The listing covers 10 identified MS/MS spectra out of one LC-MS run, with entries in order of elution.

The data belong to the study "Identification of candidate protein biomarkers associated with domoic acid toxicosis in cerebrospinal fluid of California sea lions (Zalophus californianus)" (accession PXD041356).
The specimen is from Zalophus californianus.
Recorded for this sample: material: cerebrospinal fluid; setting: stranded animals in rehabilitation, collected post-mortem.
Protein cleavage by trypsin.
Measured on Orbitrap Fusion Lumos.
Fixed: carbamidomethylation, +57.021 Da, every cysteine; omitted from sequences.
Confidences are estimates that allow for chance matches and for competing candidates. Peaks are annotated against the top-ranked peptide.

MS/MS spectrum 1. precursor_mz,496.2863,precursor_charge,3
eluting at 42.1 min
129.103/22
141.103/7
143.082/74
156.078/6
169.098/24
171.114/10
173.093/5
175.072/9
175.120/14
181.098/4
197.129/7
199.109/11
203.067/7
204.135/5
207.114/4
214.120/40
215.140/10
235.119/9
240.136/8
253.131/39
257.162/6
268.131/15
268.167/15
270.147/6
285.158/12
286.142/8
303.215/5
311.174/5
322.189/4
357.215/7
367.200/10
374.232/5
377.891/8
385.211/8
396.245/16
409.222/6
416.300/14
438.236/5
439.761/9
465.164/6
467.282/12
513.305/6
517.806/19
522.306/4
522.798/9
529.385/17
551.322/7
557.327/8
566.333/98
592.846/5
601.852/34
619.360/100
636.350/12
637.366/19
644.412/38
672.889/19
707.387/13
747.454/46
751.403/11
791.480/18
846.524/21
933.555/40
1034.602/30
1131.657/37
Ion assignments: y1 +R (175.120); y3 +FS (409.222); y4 +I (522.306); y5 +P (619.360); y6 +K (747.454); y6²⁺ (374.232); y7 +V (846.524); y8 +S (933.555); y8²⁺ (467.282); y9 +T (1034.602); y9²⁺ (517.806); y10 +P (1131.657); y10²⁺ (566.333); y11²⁺ +A (601.852); y12²⁺ +A (637.366); y13²⁺ +A (672.889); b2 +AA (143.082); b3 +A (214.120); b4 +A (285.158); y10-H2O²⁺ (557.327); y11-H2O²⁺ (592.846); a4 (257.162); internal AP-CO (141.103); internal AP (169.098); internal PT-CO (171.114); internal PT-H2O (181.098); internal PT (199.109); internal AAP (240.136); internal PTS-H2O (268.131); internal APT (270.147); internal PTS (286.142); internal AAAP (311.174); internal PTSV (385.211); internal PTSVK (513.305)
Top candidate: AAAAAPTSVKPIFSR
Reliability: 99%
PTMs: none
Formula: C67H111N19O19
Bonds covered: 12 of 14
Neutral mass: 1485.837 Da

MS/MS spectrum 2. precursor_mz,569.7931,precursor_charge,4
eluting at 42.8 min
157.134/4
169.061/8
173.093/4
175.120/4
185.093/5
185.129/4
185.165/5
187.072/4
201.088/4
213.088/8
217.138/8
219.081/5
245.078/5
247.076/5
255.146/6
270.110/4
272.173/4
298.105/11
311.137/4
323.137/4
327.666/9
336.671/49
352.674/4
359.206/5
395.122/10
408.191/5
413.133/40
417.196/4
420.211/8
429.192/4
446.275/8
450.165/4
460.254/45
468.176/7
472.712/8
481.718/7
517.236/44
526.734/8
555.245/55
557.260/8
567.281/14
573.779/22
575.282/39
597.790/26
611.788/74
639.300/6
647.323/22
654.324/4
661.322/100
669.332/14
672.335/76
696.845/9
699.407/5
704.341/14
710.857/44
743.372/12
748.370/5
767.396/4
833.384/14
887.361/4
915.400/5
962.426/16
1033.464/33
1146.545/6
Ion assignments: y1 +R (175.120); y2 +P (272.173); y3 +S (359.206); y4 +T (460.254); y5 +D (575.282); y6 +P (672.335); y6²⁺ (336.671); y7 +A (743.372); b4 (429.192); b9 (915.400); b10²⁺ +H (526.734); b11²⁺ +G (555.245); b12²⁺ +L (611.788); b12³⁺ (408.191); b13²⁺ +V (661.322); b14²⁺ +V (710.857); b15²⁺ +I (767.396); y2-NH3 (255.146); y6-H2O (654.324); y6-H2O²⁺ (327.666); internal IA-CO (157.134); internal SP (185.093); internal IA (185.129); internal PD (213.088)
Top candidate: AGYHQAASEHGLVVIAPDTSPR
Reliability: 99%
PTMs: none
Formula: C99H154N30O32
Bonds covered: 14 of 21
Neutral mass: 2275.143 Da
Probable second peptide in the scan: EGEDMIAEEHFGSEK, charge 3, m/z 569.91; its peaks: b2 (187.072); y4 (420.211); y5 (567.281); y6 (704.341); y7 (833.384); y8 (962.426); y9 (1033.464); y10 (1146.545)

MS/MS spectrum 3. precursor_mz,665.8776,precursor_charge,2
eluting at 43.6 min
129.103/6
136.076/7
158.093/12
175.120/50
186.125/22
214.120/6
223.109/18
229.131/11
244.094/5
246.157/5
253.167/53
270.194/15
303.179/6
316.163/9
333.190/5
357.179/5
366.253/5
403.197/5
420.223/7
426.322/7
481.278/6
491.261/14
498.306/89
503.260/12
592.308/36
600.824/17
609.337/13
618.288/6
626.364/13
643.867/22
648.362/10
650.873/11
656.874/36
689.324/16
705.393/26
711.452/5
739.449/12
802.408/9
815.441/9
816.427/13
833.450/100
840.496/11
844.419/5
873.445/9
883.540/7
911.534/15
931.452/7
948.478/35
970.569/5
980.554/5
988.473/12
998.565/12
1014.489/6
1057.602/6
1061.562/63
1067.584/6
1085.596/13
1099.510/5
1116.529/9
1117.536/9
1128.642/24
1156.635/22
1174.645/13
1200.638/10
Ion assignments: y1 +R (175.120); y2 +A (246.157); y3 +S (333.190); y4 +S (420.223); y5 +A (491.261); y6 +T (592.308); y7 +L (705.393); y8 +Q (833.450); y9 +D (948.478); y10 +L (1061.562); y11²⁺ +R (609.337); b2 +LR (270.194); b4 +LD (498.306); b5 +Q (626.364); b6 +L (739.449); b7 +T (840.496); b8 +A (911.534); b9 +S (998.565); b10 +S (1085.596); b11 +A (1156.635); y1-NH3 (158.093); y2-NH3 (229.131); y3-NH3 (316.163); y4-NH3 (403.197); y8-H2O (815.441); y8-NH3 (816.427); y9-NH3 (931.452); y11-NH3 (1200.638); y11-NH3²⁺ (600.824); b2-NH3 (253.167); b3-NH3 (366.253); b4-NH3 (481.278); b9-H2O (980.554); b10-H2O (1067.584); a6 (711.452); a8 (883.540); a9 (970.569); a10 (1057.602); a11 (1128.642); prec-H2O²⁺ (656.874); internal DQ (244.094); internal LDQ (357.179)
Top candidate: LRLDQLTASSAR
Reliability: 99%
PTMs: none
Formula: C55H99N19O19
Bonds covered: 11 of 11
Neutral mass: 1329.741 Da

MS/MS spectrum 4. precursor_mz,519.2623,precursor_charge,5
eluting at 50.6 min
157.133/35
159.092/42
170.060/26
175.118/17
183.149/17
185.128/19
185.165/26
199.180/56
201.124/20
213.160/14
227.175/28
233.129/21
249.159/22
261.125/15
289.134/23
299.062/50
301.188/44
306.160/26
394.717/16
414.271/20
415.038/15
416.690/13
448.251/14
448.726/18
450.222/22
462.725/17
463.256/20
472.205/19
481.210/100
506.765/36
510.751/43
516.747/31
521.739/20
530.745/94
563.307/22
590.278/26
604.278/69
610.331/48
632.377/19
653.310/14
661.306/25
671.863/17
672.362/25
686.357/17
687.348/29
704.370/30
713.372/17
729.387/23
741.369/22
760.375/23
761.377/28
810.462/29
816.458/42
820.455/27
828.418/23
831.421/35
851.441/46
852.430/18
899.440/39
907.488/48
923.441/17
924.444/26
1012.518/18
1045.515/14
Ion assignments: y5 (713.372); y7 +AD (899.440); y7²⁺ (450.222); y8 +L (1012.518); y8²⁺ (506.765); y9²⁺ +I (563.307); b8²⁺ (416.690); b9²⁺ +E (481.210); b10²⁺ +V (530.745); b11²⁺ +F (604.278); b9-H2O²⁺ (472.205); b10-H2O²⁺ (521.739); immonium W (159.092)
Top candidate: SGSHQPHTEVFPYILADDKWHK
Reliability: 90%
PTMs: none
Formula: C119H170N32O34
Bonds covered: 8 of 21
Neutral mass: 2591.275 Da
Probable second peptide in the scan: NREPLMPSPQFIK, charge 3, m/z 519.62; its peaks: b5 (610.331); y5 (632.377); b6 (741.369); y7 (816.458)

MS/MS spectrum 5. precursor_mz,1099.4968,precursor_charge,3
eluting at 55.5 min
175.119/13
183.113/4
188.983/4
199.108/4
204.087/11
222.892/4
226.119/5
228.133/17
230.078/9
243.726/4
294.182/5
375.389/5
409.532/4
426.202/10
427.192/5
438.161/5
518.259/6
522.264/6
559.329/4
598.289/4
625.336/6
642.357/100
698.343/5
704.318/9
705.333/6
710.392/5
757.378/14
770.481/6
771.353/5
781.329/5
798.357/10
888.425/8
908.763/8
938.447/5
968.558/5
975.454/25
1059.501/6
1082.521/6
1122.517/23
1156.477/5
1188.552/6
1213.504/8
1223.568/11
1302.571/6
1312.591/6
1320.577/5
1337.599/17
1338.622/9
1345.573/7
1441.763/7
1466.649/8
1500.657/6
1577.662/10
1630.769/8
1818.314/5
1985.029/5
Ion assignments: y1 +R (175.119); y5 (642.357); y6 +D (757.378); y7 +M (888.425); y8 +S (975.454); y9 +F (1122.517); y10 +T (1223.568); y11 +N (1337.599); y12 +E (1466.649); b3 +AGV (228.133); b10 (1059.501); b11 +E (1188.552); b12 +N (1302.571); y5-NH3 (625.336); y11-NH3 (1320.577); y13-NH3 (1577.662); internal PQ (226.119); internal YPEK (518.259)
Top candidate: AGVYPEKDQAENEDGVQENTFSMDPQLER
Reliability: 90%
PTMs: none
Formula: C138H210N38O54S
Bonds covered: 13 of 28
Neutral mass: 3295.469 Da

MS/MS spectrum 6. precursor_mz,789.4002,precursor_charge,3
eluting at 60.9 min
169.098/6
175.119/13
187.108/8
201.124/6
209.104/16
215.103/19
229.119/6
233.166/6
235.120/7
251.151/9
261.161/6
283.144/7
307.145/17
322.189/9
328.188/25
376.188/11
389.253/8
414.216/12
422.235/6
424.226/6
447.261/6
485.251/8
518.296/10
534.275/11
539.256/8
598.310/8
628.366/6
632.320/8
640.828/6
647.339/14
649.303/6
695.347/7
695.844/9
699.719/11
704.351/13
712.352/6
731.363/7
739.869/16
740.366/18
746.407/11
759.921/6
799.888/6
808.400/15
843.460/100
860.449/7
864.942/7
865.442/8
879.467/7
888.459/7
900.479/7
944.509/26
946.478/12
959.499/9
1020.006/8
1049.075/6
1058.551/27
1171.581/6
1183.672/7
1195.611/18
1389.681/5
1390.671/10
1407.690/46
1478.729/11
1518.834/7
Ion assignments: y1 +R (175.119); y3 +TL (389.253); y4 +E (518.296); y5 +E (647.339); y6 +V (746.407); y7 +P (843.460); y7²⁺ (422.235); y8 +T (944.509); y9 +N (1058.551); y10 +H (1195.611); y10²⁺ (598.310); y12 +PD (1407.690); y12²⁺ (704.351); y13 +A (1478.729); y13²⁺ (739.869); y14²⁺ +H (808.400); y15²⁺ +L (864.942); y16²⁺ +Y (946.478); y17²⁺ +F (1020.006); b2 +VD (215.103); b3 +L (328.188); b7 (888.459); b8 +A (959.499); b10 +PD (1171.581); y12-H2O (1389.681); y12-NH3 (1390.671); y12-H2O²⁺ (695.347); y14-NH3²⁺ (799.888); a2 (187.108); internal AP (169.098); internal DL-CO (201.124); internal HA (209.104); internal DL (229.119); internal LF-CO (233.166); internal LH (251.151); internal LF (261.161); internal LHA (322.189); internal DLF (376.188); internal YLH (414.216); internal LFY (424.226); internal YLHA (485.251); internal DLFY (539.256); y12-H2O²⁺ iso1 (695.844); y13²⁺ iso1 (740.366); y15²⁺ iso1 (865.442)
Top candidate: VDLFYLHAPDHNTPVEETLR
Reliability: 99%
PTMs: none
Formula: C107H160N28O33
Bonds covered: 16 of 19
Neutral mass: 2365.179 Da

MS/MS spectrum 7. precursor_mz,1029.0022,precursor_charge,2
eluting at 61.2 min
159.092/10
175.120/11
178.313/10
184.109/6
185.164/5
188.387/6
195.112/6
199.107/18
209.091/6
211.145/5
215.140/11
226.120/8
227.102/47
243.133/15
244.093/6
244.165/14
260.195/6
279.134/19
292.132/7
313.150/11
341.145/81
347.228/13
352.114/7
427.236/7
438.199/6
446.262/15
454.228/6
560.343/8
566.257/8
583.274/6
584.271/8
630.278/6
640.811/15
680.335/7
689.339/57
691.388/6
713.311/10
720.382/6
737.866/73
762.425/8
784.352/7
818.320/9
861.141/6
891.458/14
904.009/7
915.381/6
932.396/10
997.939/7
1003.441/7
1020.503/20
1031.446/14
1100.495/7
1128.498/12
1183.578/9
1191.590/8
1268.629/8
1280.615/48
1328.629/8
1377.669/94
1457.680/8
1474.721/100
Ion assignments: y2 +LK (260.195); y3 +S (347.228); y5 +NV (560.343); y6 +M (691.388); y7 +A (762.425); y8 +E (891.458); y9 +E (1020.503); y10 +Y (1183.578); y11 +P (1280.615); y11²⁺ (640.811); y12 +P (1377.669); y12²⁺ (689.339); y13 +P (1474.721); y13²⁺ (737.866); b2 +LE (243.133); b5 +PEN (583.274); b6 +P (680.335); y13-NH3 (1457.680); a2 (215.140); internal PP (195.112); internal EP-CO (199.107); internal EP-H2O (209.091); internal EP (227.102); internal EN (244.093); internal PEN (341.145); internal PENP (438.199); internal PPPYE (584.271); internal PPPYEE (713.311)
Top candidate: LEPENPPPYEEAMNVSLK
Reliability: 99%
PTMs: none
Formula: C91H141N21O31S
Bonds covered: 12 of 17
Neutral mass: 2055.990 Da

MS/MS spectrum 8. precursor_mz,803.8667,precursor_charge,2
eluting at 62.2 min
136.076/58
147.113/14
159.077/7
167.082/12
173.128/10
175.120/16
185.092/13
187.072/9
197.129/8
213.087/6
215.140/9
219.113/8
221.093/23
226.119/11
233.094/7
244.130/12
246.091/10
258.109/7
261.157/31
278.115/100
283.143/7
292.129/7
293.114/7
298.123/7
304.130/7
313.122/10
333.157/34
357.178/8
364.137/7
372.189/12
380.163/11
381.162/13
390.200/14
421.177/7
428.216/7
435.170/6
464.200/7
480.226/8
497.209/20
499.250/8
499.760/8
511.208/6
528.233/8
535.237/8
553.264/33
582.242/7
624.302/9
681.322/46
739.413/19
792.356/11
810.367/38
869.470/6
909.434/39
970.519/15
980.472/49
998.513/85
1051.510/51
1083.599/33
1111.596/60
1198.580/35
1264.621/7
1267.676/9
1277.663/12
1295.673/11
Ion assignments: y1 +K (147.113); y2 +N (261.157); y3 +E (390.200); y4 +Y (553.264); y5 +A (624.302); y6 +G (681.322); y7 +E (810.367); y8 +V (909.434); y9 +A (980.472); y10 +A (1051.510); y11 +F (1198.580); b2 +YG (221.093); b3 +G (278.115); y2-NH3 (244.130); y3-H2O (372.189); y7-H2O (792.356); internal EG-CO (159.077); internal EG (187.072); internal FA (219.113); internal GGM (246.091); internal EGA (258.109); internal GAY (292.129); internal YE (293.114); internal AVEG (357.178); internal EGAY (421.177); immonium Y (136.076)
Top candidate: YGGMFAAVEGAYENK
Reliability: 99%
PTMs: none
Formula: C72H103N17O23S
Bonds covered: 13 of 14
Neutral mass: 1605.719 Da

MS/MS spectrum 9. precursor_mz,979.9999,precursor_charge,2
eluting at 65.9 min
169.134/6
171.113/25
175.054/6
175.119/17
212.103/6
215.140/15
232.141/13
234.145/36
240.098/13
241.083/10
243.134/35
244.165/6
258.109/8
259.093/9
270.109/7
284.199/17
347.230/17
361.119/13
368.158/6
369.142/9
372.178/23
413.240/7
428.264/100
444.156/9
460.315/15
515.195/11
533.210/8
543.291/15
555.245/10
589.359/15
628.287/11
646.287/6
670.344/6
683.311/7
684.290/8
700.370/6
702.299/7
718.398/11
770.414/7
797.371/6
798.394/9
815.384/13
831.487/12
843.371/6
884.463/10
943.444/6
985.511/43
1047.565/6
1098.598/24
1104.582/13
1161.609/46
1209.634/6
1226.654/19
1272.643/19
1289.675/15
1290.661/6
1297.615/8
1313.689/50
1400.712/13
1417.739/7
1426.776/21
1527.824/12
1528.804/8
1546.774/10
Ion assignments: y2 +SK (234.145); y3 +I (347.230); y4 +L (460.315); y5 +E (589.359); y6 +E (718.398); y7 +L (831.487); y9 +SE (1047.565); y10 +G (1104.582); y11 +G (1161.609); y12 +Q (1289.675); y13 +Q (1417.739); y14 +E (1546.774); b2 +AV (171.113); b3 +L (284.199); b4 +E (413.240); b6 +EQ (670.344); b7 +Q (798.394); y12-NH3 (1272.643); y13-NH3 (1400.712); y13-H2O²⁺ (700.370); internal LEE (372.178)
Top candidate: AVLEEQQGGSELEELISK
Reliability: 99%
PTMs: none
Formula: C83H139N21O33
Bonds covered: 14 of 17
Neutral mass: 1957.985 Da

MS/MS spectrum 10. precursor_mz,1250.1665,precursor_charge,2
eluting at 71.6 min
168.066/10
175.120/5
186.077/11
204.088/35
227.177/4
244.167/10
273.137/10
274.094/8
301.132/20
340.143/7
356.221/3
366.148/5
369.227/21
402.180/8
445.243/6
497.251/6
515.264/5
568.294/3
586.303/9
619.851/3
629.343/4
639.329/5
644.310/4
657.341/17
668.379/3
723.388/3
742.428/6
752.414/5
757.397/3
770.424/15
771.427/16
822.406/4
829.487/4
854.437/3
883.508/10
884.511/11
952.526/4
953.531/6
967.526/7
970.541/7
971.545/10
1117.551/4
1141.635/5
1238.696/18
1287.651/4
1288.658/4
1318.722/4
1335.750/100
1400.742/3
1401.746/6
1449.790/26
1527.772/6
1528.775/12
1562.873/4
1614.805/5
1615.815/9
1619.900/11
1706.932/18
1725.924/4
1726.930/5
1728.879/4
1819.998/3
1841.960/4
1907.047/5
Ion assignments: y1 +R (175.120); y3 +PP (369.227); y10 (1141.635); y11 +P (1238.696); y12 +P (1335.750); y12²⁺ (668.379); y13 +N (1449.790); y14 +L (1562.873); y15 +G (1619.900); y16 +S (1706.932); y17 +I (1819.998); y18 +S (1907.047); y12-NH3 (1318.722); internal PPNTAY (644.310)
Top candidate: FSTSGLSISGLNPPPNTAYLLPPR
Reliability: 99%
PTMs: none
Formula: C114H179N29O34
Bonds covered: 11 of 23
Neutral mass: 2498.318 Da